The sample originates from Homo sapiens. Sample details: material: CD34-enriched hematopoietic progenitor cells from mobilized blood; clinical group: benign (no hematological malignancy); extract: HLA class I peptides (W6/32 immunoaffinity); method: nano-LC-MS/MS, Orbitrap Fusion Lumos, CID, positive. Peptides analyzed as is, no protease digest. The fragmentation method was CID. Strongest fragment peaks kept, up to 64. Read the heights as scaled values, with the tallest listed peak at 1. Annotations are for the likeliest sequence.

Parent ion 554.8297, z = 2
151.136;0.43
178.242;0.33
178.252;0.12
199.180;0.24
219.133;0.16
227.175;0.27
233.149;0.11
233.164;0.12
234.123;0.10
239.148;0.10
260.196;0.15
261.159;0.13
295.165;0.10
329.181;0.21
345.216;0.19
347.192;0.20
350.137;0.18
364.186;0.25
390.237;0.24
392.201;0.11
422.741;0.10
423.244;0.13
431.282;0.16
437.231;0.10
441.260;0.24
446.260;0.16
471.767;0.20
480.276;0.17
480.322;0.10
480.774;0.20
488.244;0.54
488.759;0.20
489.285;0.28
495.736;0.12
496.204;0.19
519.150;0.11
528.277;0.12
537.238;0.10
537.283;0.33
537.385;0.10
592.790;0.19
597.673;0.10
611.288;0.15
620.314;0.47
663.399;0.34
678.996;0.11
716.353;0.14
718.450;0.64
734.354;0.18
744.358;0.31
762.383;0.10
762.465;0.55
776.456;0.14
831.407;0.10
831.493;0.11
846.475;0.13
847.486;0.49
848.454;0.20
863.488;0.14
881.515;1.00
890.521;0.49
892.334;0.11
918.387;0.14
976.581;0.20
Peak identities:
219.133 y2 +SL
347.192 y3 +Q
446.260 y4 +V
437.231 b3 +IHW
663.399 b5 +II
762.465 b6 +V
890.521 b7 +Q
489.285 b8++ +S
329.181 y3-H2O
480.276 b8-H2O++
480.774 b8-NH3++
Leading candidate: IHWIIVQSL
How sure: almost certain, 99%
Modified residues: none | Molecular formula: C54H85N13O12 | Precursor error: +0.7 ppm | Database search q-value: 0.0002 | Observed mass: 1107.645 Da